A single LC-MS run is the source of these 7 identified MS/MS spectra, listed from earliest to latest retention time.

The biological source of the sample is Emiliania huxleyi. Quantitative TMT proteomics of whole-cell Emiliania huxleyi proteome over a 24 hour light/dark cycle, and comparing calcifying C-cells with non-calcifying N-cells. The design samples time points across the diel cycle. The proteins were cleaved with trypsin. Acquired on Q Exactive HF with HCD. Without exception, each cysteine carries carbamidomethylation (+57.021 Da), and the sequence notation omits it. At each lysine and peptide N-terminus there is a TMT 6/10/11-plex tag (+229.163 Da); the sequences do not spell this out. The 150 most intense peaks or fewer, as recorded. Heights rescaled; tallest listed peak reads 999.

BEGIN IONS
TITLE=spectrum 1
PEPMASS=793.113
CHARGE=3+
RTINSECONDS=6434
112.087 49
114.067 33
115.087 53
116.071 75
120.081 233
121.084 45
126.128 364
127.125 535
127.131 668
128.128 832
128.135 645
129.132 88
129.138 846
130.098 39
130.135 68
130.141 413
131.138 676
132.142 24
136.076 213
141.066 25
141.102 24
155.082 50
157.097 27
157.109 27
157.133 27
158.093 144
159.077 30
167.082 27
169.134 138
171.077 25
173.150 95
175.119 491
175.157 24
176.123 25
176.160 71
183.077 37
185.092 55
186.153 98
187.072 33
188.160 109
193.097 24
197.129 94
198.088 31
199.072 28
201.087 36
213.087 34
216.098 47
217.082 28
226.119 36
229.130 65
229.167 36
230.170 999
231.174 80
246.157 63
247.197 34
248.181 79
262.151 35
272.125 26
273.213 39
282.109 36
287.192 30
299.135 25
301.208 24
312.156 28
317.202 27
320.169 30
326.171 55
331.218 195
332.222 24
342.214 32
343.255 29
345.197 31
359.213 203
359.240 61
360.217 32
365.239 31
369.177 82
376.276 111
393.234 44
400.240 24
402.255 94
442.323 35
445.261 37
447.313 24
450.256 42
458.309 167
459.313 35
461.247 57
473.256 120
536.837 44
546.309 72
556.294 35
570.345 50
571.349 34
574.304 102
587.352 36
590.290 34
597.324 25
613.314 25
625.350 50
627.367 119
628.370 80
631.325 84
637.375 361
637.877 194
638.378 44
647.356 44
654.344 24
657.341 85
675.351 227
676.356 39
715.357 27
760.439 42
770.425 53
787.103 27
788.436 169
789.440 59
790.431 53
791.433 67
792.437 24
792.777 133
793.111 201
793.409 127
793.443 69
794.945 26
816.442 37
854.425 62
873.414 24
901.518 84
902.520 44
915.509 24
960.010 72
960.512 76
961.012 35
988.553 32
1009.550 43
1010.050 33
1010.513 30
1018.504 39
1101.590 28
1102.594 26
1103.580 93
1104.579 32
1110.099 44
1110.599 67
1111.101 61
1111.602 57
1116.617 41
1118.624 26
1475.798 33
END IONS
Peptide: ENTTIISDSNKQEVLAR via the M+1 peak
Match confidence: very strong
Matched peaks: intact tag 230.170 | reporter ion 129.138 | reporter ion 128.128 | reporter ion 131.138 | reporter ion 127.131 | reporter ion 128.135 | reporter ion 127.125 | y1 175.119 | reporter ion 130.141 | reporter ion 126.128 | y9++ 637.375 | b4 675.351 | b1 359.213 | precursor+++ 13C 793.111 | a1 331.218 | y9++ 13C 637.877 | b5 788.436 | y4 458.309 | y1-NH3 158.093 | precursor+++ 792.777 | b2 473.256 | b3 574.304 | b8 1103.580 | reporter ion 129.132 | b4-H2O 657.341 | b6 901.518 | intact tag 13C 231.174 | b13++ 13C 960.512 | a3 546.309 | b13++ 960.010 | precursor+++ 13C2 793.443 | reporter ion 130.135 | y2-NH3 229.130 | y2 246.157 | y3 359.240 | b5 13C 789.440 | b5-H2O 770.425 | imm. R-NH3 112.087 | internal NT 216.098 | y9++ 13C2 638.378 | b6 13C 902.520 | y7++ 536.837 | a4 647.356 | b14++ 1009.550 | a5 760.439 | b4 13C 676.356 | a2 445.261 | y5 587.352 | b13++ 13C2 961.012 | y4 13C 459.313 | b3-H2O 556.294 | b14++ 13C 1010.050 | y11 1475.798 | b8 13C 1104.579 | b1 13C 360.217 | y3-NH3 342.214 | b7 988.553 | internal NT-H2O 198.088 | y1-H2O 157.109 | precursor-NH3+++ 787.103 | y12++ 794.945 | y1 13C 176.123 | a1 13C 332.222 | reporter ion 13C 132.142

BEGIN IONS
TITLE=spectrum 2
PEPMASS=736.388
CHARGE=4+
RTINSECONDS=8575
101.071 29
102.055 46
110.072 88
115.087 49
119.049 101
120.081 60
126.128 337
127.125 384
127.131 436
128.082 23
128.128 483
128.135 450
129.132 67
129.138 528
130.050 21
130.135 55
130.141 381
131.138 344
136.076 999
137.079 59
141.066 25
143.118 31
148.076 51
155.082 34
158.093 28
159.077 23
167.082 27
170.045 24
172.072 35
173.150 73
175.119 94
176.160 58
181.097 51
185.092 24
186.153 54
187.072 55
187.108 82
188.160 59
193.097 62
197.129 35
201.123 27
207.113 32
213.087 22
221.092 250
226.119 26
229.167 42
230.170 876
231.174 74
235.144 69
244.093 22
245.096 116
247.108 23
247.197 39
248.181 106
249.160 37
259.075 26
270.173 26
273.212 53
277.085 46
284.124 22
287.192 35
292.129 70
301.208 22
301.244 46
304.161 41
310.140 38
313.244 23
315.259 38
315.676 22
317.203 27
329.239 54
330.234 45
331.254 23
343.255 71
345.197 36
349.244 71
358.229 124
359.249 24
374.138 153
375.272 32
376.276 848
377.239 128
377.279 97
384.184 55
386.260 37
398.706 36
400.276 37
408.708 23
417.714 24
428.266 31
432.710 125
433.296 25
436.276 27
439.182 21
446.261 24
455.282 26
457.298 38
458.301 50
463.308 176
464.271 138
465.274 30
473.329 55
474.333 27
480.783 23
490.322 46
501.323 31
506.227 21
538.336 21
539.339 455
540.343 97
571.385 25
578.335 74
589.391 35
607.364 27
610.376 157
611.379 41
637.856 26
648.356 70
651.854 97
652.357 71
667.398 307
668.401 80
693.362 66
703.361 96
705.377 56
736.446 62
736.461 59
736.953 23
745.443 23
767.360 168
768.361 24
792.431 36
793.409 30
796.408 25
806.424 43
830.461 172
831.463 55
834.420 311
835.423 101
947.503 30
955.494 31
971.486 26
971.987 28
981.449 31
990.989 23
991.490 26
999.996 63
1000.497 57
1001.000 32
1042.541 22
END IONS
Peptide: FSPSGEIAGARPGENQNGIYGAYK via the M+1 peak
Match confidence: very strong
Matched peaks: imm. Y 136.076 | intact tag 230.170 | y1 376.276 | reporter ion 129.138 | reporter ion 128.128 | y2 539.339 | reporter ion 128.135 | reporter ion 127.131 | reporter ion 127.125 | reporter ion 130.141 | reporter ion 131.138 | reporter ion 126.128 | b6 834.420 | y4 667.398 | internal YG 221.092 | y5 830.461 | y3 610.376 | b2 464.271 | b1 377.239 | b6 13C 835.423 | b11++ 651.854 | y2 13C 540.343 | y1 13C 377.279 | y4 13C 668.401 | intact tag 13C 231.174 | b11++ 13C 652.357 | a1 349.244 | b4 648.356 | internal YGA 292.129 | reporter ion 129.132 | b18++ 999.996 | internal YG-CO 193.097 | imm. F 120.081 | imm. Y 13C 137.079 | b18++ 13C 1000.497 | b5 705.377 | reporter ion 130.135 | y5 13C 831.463 | internal GE 187.072 | imm. E 102.055 | a6 806.424 | y3 13C 611.379 | internal NG 172.072 | internal PG 155.082 | b18++ 13C2 1001.000 | b2 13C 465.274 | b14++ 793.409 | b7 947.503 | imm. Q 101.071 | b17++ 13C 971.987 | internal SP-H2O 167.082 | a2 436.276 | y2++ 270.173 | b18-H2O++ 13C 991.490 | b17++ 971.486 | b2-H2O 446.261 | y1-NH3 359.249 | internal SP 185.092 | b18-H2O++ 990.989 | internal GE-CO 159.077 | internal EN 244.093 | internal PGE 284.124

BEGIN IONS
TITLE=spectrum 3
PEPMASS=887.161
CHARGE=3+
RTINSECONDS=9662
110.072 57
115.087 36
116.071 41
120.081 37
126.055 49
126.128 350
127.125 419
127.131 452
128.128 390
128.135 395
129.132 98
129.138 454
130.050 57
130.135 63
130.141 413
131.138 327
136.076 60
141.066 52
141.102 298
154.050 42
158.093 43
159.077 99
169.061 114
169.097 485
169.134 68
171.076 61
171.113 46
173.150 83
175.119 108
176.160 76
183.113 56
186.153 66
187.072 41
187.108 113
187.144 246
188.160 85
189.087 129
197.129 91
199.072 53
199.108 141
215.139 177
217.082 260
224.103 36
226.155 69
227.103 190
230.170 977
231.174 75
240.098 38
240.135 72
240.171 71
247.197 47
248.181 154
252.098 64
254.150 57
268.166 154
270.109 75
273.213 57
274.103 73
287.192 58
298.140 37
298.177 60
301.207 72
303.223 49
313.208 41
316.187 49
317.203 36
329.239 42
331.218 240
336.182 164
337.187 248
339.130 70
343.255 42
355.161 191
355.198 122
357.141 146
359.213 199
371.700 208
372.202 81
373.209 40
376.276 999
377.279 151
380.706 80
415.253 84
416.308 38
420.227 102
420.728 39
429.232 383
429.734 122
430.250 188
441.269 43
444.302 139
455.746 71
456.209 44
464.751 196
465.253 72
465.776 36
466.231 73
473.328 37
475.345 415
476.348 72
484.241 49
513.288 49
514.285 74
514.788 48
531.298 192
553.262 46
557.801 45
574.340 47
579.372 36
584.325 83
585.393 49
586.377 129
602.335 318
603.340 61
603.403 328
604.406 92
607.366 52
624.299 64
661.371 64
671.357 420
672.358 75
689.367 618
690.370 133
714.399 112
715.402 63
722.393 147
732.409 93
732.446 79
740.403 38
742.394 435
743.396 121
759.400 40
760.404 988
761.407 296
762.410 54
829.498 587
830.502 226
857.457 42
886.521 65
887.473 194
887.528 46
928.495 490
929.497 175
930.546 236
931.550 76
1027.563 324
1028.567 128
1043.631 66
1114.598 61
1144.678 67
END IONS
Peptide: EATASAPAVSEGTITLTPEQVK via the M+1 peak
Match confidence: very strong
Matched peaks: y1 376.276 | b6 760.404 | intact tag 230.170 | b5 689.367 | y5 829.498 | b8 928.495 | internal AP 169.097 | reporter ion 129.138 | reporter ion 127.131 | b6-H2O 742.394 | b5-H2O 671.357 | reporter ion 127.125 | y2 475.345 | reporter ion 130.141 | reporter ion 128.135 | reporter ion 128.128 | reporter ion 126.128 | y3 603.403 | reporter ion 131.138 | b9 1027.563 | b4 602.335 | internal AP-CO 141.102 | b6 13C 761.407 | internal SE 217.082 | internal TI-CO 187.144 | a1 331.218 | y6 930.546 | y5 13C 830.502 | b1 359.213 | b3 531.298 | internal PEQ 355.161 | internal PE 227.103 | b2 430.250 | internal TI 215.139 | b8 13C 929.497 | internal PAV 268.166 | y1 13C 377.279 | internal TP 199.108 | b5 13C 690.370 | internal SE-CO 189.087 | y3-NH3 586.377 | b9 13C 1028.567 | internal PAVS 355.198 | b6-H2O 13C 743.396 | internal EG-H2O 169.061 | internal VS 187.108 | internal AS 159.077 | reporter ion 129.132 | a6 732.409 | y3 13C 604.406 | internal TI-H2O 197.129 | y5++ 415.253 | b4-H2O 584.325 | y4 732.446 | y6 13C 931.550 | intact tag 13C 231.174 | b5-H2O 13C 672.358 | internal SEG 274.103 | internal APA 240.135 | y2 13C 476.348 | y8 1144.678 | y7 1043.631 | a5 661.371 | reporter ion 130.135 | b10 1114.598 | b4 13C 603.340 | internal TIT-H2O 298.177 | b6 13C2 762.410 | internal SE-H2O 199.072 | internal AS-H2O 141.066 | internal PAVSE 484.241 | internal TIT 316.187 | y3-H2O 585.393 | b3-H2O 513.288 | a4 574.340 | internal AV 171.113 | internal TPEQ 456.209 | b7 857.457 | internal EG 187.072 | internal GTIT 373.209 | y6++ 465.776

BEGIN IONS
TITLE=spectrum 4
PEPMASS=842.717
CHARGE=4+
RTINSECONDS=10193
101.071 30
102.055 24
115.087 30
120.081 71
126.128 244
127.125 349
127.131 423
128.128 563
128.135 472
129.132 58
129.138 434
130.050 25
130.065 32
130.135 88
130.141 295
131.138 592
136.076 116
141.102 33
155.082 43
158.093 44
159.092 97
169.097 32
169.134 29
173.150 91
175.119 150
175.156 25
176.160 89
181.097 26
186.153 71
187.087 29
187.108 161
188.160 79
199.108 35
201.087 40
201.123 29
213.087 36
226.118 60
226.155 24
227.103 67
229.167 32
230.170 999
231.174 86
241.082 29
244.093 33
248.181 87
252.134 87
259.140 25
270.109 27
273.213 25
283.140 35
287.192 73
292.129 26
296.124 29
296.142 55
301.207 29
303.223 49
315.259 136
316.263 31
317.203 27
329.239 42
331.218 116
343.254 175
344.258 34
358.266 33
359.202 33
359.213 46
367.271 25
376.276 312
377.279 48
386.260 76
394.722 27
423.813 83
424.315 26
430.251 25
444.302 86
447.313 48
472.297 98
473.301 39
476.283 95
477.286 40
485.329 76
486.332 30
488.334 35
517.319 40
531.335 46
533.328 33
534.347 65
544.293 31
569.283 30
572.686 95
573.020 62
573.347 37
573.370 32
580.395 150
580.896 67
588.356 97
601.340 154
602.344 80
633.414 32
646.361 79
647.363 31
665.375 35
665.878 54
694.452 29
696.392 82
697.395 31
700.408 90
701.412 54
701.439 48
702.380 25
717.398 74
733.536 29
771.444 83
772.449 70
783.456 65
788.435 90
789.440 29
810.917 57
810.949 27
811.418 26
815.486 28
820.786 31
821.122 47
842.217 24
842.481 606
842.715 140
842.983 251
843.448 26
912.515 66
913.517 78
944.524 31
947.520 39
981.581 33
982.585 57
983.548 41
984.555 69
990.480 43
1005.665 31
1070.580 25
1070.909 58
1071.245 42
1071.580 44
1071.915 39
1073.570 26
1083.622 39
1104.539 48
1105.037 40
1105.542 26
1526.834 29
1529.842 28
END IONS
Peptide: TLSGINEEYQATDRGDLDLAEIKK via the M+1 peak
Match confidence: very strong
Matched peaks: intact tag 230.170 | reporter ion 131.138 | reporter ion 128.128 | reporter ion 128.135 | reporter ion 129.138 | reporter ion 127.131 | reporter ion 127.125 | y1 376.276 | reporter ion 130.141 | reporter ion 126.128 | y6++ 580.395 | imm. Y 136.076 | b1 331.218 | b4 588.356 | y11+++ 572.686 | reporter ion 130.135 | intact tag 13C 231.174 | b2 444.302 | y3++ 423.813 | y6++ 13C 580.896 | y11+++ 13C 573.020 | reporter ion 129.132 | a1 303.223 | b18++ 1104.539 | b5 701.439 | y1 13C 377.279 | b3 531.335 | b16++ 990.480 | b18++ 13C 1105.037 | y4++ 488.334 | y1-H2O 358.266 | b7 944.524 | imm. Q 101.071 | y2 733.536 | y8++ 694.452 | b6 815.486 | b8 1073.570 | b18++ 13C2 1105.542 | y3++ 13C 424.315 | y2++ 367.271 | imm. E 102.055

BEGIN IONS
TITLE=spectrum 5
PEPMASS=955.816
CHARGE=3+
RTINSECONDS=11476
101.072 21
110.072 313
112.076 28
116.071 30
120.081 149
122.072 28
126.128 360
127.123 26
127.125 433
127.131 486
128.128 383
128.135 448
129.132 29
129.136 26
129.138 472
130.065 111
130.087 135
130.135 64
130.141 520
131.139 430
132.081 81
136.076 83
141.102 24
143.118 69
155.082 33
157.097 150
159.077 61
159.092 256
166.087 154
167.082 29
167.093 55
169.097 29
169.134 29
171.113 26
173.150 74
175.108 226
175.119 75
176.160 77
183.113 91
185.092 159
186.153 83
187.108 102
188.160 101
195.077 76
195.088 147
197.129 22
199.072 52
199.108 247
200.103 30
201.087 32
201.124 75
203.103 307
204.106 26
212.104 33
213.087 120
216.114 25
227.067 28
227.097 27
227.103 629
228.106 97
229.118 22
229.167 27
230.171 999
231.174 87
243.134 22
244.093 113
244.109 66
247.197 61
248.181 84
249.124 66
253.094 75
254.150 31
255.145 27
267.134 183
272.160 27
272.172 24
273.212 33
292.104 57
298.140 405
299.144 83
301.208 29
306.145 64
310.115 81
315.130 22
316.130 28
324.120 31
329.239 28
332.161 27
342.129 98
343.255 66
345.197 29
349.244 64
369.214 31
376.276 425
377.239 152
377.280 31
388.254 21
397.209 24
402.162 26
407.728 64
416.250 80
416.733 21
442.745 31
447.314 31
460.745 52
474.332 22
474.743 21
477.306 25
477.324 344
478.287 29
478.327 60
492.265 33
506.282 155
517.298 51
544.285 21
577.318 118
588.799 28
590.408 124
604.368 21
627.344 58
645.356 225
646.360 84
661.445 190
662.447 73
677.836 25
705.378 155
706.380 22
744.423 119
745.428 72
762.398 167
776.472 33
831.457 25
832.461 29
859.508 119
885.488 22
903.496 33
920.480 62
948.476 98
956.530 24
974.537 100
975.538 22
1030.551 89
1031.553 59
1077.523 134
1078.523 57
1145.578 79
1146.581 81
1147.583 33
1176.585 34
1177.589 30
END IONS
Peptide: FEAQGWEVLEVDGHDM(+15.99)DAITK via the M+1 peak
Match confidence: very strong
Matched peaks: intact tag 230.171 | reporter ion 130.141 | reporter ion 127.131 | reporter ion 129.138 | reporter ion 128.135 | reporter ion 127.125 | reporter ion 131.139 | y1 376.276 | reporter ion 128.128 | reporter ion 126.128 | y2 477.324 | imm. H 110.072 | imm. W 159.092 | y4 661.445 | b5 762.398 | b2 506.282 | b4 705.378 | b1 377.239 | imm. F 120.081 | b7 1077.523 | y3 590.408 | y6-CH4SO 859.508 | b3 577.318 | y7-CH4SO 974.537 | b6 948.476 | intact tag 13C 231.174 | internal DGH 310.115 | y4 13C 662.447 | a1 349.244 | reporter ion 130.135 | a6 920.480 | y2 13C 478.327 | b7 13C 1078.523 | b8 1176.585 | y5 776.472 | y1 13C 377.280 | b8 13C 1177.589 | a2 478.287 | reporter ion 129.132 | reporter ion 129.136 | reporter ion 127.123 | y7-CH4SO 13C 975.538 | b4 13C 706.380 | imm. Q 101.072

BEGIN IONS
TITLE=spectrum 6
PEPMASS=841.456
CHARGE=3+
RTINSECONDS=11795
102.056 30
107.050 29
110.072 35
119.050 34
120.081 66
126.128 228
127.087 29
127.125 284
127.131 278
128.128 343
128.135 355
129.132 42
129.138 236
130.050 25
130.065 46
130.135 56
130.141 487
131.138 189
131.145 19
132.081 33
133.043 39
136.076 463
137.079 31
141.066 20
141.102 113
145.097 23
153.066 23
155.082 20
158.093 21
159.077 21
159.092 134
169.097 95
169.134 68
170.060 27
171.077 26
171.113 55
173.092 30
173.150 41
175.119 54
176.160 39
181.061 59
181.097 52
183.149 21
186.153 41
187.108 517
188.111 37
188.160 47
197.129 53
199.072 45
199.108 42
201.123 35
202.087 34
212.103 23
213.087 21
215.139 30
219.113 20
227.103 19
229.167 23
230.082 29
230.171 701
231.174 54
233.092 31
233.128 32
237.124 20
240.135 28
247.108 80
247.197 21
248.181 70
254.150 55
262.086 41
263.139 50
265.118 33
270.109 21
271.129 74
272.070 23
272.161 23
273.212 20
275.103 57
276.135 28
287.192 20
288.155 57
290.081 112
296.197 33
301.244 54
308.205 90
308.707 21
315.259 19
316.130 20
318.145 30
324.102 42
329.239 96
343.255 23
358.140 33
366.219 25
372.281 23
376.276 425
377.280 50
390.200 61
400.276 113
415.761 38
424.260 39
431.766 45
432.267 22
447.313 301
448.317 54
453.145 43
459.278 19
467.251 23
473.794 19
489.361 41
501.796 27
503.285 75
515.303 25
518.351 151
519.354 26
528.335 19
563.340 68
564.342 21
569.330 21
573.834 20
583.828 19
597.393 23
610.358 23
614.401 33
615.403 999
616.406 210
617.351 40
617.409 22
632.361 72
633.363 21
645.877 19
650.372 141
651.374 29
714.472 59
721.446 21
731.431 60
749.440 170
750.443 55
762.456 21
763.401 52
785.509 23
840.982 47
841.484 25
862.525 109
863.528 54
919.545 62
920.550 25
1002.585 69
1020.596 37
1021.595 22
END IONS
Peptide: VAYSVLGTYCEYTAVPAAK via the M+1 peak
Match confidence: very strong
Matched peaks: y4 615.403 | intact tag 230.171 | internal SV 187.108 | reporter ion 130.141 | imm. Y 136.076 | y1 376.276 | reporter ion 128.135 | reporter ion 128.128 | y2 447.313 | reporter ion 127.125 | reporter ion 127.131 | reporter ion 129.138 | reporter ion 126.128 | y4 13C 616.406 | reporter ion 131.138 | b5 749.440 | y3 518.351 | b4 650.372 | internal PA-CO 141.102 | b2 400.276 | internal CE 290.081 | b6 862.525 | b1 329.239 | internal PA 169.097 | y4++ 308.205 | internal TY-H2O 247.108 | b4-H2O 632.361 | b8-H2O 1002.585 | internal VP-CO 169.134 | b3 563.340 | b7 919.545 | b5-H2O 731.431 | y5 714.472 | reporter ion 130.135 | b5 13C 750.443 | internal LGT-H2O 254.150 | internal LG 171.113 | b6 13C 863.528 | intact tag 13C 231.174 | a1 301.244 | y2 13C 448.317 | internal VP 197.129 | y1 13C 377.280 | internal YCE 453.145 | reporter ion 129.132 | internal YC 324.102 | internal CE-CO 262.086 | imm. C(cam) 133.043 | internal SV 13C 188.111 | b8 1020.596 | internal TY 265.118 | imm. Y 13C 137.079 | internal TA 173.092 | imm. E 102.056 | b4 13C 651.374 | internal PAA 240.135 | y3 13C 519.354 | b7 13C 920.550 | internal LGT 272.161 | internal TA-CO 145.097 | y4-H2O 597.393 | y6 785.509 | internal CE-H2O 272.070 | a2 372.281 | y4 13C2 617.409 | b8 13C 1021.595 | b3 13C 564.342 | a5 721.446 | internal GT 159.077 | b4-H2O 13C 633.363 | y4++ 13C 308.707 | internal TA-H2O 155.082 | internal GT-H2O 141.066 | internal TY-CO 237.124 | reporter ion 131.145

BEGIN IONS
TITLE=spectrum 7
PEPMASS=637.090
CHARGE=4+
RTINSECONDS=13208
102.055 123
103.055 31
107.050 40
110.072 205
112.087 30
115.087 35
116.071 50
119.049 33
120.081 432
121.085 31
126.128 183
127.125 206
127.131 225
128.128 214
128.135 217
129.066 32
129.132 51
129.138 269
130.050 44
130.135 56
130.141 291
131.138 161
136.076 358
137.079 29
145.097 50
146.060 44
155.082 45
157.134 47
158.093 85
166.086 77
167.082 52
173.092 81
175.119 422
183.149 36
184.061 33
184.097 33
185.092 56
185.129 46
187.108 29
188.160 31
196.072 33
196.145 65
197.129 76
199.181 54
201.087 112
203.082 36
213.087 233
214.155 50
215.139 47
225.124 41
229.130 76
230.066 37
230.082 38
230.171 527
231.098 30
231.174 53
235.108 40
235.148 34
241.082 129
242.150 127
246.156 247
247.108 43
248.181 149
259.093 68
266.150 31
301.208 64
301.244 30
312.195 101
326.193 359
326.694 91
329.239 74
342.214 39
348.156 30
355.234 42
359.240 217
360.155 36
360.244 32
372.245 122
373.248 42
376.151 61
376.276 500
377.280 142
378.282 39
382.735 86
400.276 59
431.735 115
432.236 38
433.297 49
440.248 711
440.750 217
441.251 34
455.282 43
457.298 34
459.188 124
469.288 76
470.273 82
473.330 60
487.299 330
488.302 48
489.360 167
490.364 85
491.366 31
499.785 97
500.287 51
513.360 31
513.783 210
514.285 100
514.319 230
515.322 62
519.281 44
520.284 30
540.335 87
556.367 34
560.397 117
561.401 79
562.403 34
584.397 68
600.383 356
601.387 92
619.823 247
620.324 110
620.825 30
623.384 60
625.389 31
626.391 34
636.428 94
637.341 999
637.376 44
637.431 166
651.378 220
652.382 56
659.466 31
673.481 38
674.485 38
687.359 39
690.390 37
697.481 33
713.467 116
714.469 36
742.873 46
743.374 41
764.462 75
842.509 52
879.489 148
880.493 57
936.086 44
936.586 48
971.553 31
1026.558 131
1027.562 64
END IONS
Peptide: VANHIDFPDYTAEELLQIAR via the M+1 peak
Match confidence: very strong
Matched peaks: b6++ 440.248 | intact tag 230.171 | imm. F 120.081 | y1 175.119 | b4++ 326.193 | imm. Y 136.076 | y5 600.383 | y4 487.299 | reporter ion 130.141 | reporter ion 129.138 | y2 246.156 | b9++ 619.823 | internal PD 213.087 | b3 514.319 | reporter ion 127.131 | b4 651.378 | reporter ion 128.135 | y3 359.240 | b6++ 13C 440.750 | reporter ion 128.128 | b7++ 513.783 | reporter ion 127.125 | imm. H 110.072 | reporter ion 126.128 | reporter ion 131.138 | b6 879.489 | b7 1026.558 | internal EE-H2O 241.082 | internal LQ 242.150 | imm. E 102.055 | y6 713.467 | b6-NH3++ 431.735 | internal AE 201.087 | b9++ 13C 620.324 | b7++ 13C 514.285 | y5 13C 601.387 | b4++ 13C 326.694 | b5++ 382.735 | y1-NH3 158.093 | y4-NH3 470.273 | internal TA 173.092 | y2-NH3 229.130 | y4-H2O 469.288 | b5 764.462 | b1 329.239 | internal EE 259.093 | b7 13C 1027.562 | b3 13C 515.322 | internal PDY 376.151 | a4 623.384 | b2 400.276 | b6 13C 880.493 | b4 13C 652.382 | internal PD-CO 185.092 | reporter ion 130.135 | intact tag 13C 231.174 | y7 842.509 | reporter ion 129.132 | internal LQ-CO 214.155 | internal TA-CO 145.097 | y4 13C 488.302 | internal IA-CO 157.134 | b11-H2O++ 742.873 | internal IA 185.129 | internal TA-H2O 155.082 | internal LLQ 355.234 | b11-H2O++ 13C 743.374 | y3-NH3 342.214 | b6-NH3++ 13C 432.236 | internal DFP 360.155 | y6 13C 714.469 | b6++ 13C2 441.251 | y3 13C 360.244 | y8 971.553 | imm. F 13C 121.085 | a1 301.244 | internal EE-CO 231.098 | imm. R-NH3 112.087 | b9++ 13C2 620.825 | imm. Y 13C 137.079